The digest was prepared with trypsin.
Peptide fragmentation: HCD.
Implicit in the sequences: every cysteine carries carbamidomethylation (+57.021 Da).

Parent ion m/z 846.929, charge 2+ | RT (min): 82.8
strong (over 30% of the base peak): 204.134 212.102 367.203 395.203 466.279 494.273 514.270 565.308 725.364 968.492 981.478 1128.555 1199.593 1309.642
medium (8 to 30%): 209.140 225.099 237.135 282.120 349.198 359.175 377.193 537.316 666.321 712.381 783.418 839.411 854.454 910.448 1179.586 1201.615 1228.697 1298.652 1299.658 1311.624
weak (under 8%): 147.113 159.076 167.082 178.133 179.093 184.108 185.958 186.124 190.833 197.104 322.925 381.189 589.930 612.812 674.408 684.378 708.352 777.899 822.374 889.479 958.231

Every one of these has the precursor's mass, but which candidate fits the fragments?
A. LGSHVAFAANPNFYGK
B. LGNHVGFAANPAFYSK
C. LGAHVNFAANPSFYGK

Which one? A, LGSHVAFAANPNFYGK. Matches among the b and y ions: 19 for A, 5 for B and 5 for C.

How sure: secure, 99%
Assigned peaks:
147.113,y1
184.108,internal NP-CO
186.124,y2-H2O
197.104,internal SH-CO
204.134,y2
209.140,internal HV-CO
212.102,internal NP
225.099,internal SH
237.135,internal HV
282.120,internal GSH
359.175,internal PNF
367.203,y3
377.193,b4-H2O
381.189,internal GSHV
395.203,b4
466.279,a5
494.273,b5
514.270,y4
537.316,a6
565.308,b6
712.381,b7
725.364,y6
783.418,b8
822.374,y7-NH3
839.411,y7
854.454,b9
910.448,y8
968.492,b10
981.478,y9
1128.555,y10
1179.586,b12
1199.593,y11
1298.652,y12
1299.658,y12 iso1
1309.642,b13-NH3